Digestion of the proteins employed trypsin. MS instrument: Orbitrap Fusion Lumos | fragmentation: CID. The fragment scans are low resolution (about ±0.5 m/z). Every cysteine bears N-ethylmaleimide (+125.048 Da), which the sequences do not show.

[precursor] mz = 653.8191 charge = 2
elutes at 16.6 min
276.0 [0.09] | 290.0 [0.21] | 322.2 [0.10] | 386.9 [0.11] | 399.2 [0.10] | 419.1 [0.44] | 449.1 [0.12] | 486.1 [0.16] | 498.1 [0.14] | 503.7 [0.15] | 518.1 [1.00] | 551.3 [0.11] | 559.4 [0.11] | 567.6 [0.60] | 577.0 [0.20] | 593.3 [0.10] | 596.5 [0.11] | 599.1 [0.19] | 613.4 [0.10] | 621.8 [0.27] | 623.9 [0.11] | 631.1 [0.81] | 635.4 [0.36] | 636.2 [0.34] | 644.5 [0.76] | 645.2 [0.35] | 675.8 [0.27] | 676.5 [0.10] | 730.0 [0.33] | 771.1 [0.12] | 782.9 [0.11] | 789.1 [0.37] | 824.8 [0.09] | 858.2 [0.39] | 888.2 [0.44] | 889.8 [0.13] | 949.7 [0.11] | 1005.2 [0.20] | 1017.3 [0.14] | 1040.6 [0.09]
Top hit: TAEM[Oxidation]QVIVEDR [99%]
Mods: oxidation on M4
Chemical formula: C53H91N15O21S
Monoisotopic mass: 1305.6235 Da
Precursor error: +0.1 ppm
Explained intensity: 61%
Bonds covered: 8 of 10
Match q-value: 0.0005
Peak identities: y(2) at 290.0 | y(3) at 419.1 | b(4) at 449.1 | y(4) at 518.1 | y(9)++ at 567.6 | b(5) at 577.0 | y(5) at 631.1 | precursor-H2O++ at 644.5 | y(6) at 730.0 | b(7)-H2O at 771.1 | b(7) at 789.1 | y(7) at 858.2 | b(8) at 888.2 | y(8) at 1005.2 | b(9) at 1017.3